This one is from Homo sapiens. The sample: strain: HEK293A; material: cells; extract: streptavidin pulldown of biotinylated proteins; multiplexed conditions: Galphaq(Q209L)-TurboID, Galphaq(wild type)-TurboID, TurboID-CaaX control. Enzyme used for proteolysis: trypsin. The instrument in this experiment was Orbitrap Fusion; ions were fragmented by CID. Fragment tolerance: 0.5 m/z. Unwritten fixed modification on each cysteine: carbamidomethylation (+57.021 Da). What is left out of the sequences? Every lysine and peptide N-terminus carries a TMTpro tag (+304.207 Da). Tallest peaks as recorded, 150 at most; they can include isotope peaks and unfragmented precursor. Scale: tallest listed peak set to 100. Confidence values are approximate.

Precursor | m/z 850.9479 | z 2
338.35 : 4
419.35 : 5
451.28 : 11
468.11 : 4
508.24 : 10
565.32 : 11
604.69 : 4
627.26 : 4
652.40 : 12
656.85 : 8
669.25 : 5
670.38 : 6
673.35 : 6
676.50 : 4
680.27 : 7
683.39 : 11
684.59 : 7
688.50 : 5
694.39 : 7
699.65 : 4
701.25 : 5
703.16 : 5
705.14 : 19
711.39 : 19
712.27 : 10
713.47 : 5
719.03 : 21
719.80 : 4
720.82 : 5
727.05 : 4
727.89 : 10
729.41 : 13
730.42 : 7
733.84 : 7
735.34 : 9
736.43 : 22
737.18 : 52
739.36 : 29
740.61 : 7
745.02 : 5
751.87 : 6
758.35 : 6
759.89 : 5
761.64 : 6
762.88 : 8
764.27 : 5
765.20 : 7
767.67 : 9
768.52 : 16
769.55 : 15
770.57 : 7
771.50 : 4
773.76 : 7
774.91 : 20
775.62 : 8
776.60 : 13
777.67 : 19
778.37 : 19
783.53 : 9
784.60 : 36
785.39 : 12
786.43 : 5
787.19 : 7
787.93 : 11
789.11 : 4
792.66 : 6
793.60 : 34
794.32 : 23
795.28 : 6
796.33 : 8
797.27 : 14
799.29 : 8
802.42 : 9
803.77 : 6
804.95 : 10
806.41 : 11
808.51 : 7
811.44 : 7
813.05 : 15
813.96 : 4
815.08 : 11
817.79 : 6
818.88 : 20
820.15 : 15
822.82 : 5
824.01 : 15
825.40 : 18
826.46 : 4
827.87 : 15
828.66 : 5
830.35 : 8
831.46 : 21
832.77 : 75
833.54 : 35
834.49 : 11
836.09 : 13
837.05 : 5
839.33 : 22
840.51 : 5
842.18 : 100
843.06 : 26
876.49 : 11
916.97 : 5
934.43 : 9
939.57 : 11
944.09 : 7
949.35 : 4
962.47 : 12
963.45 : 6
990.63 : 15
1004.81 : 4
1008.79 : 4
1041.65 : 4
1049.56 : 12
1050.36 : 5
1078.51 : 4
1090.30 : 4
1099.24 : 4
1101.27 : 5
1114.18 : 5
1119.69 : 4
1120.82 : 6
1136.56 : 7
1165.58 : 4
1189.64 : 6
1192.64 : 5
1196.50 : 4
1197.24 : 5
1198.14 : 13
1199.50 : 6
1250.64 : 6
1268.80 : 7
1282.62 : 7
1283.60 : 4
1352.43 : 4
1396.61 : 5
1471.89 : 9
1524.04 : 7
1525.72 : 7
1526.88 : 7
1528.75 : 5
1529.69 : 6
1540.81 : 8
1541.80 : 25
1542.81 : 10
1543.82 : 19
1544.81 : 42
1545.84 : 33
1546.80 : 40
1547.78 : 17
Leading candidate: NYENHSSGGK - 99%
PTMs: only the fixed ones; Chemical formula: C60[13C]14H115N17[15N]4O24; Matched intensity: 20%; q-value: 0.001; Observed mass: 1699.881 Da
Fragment matches:
| m/z | ion |
|---|---|
| 419.35 | b1+ |
| 451.28 | y1+ |
| 508.24 | y2+ |
| 565.32 | y3+ or b2-NH3+ |
| 652.40 | y4+ |
| 683.39 | a3+ |
| 694.39 | b3-NH3+ |
| 711.39 | b3+ |
| 712.27 | b3+ 13C |
| 739.36 | y5+ |
| 797.27 | a4+ |
| 808.51 | b4-NH3+ |
| 825.40 | b4+ |
| 826.46 | b4+ 13C |
| 842.18 | prec-H2O++ |
| 876.49 | y6+ |
| 962.47 | b5+ |
| 963.45 | b5+ 13C |
| 990.63 | y7+ |
| 1049.56 | b6+ |
| 1136.56 | b7+ |
| 1250.64 | b9+ |
| 1282.62 | y9+ |
| 1283.60 | y9+ 13C |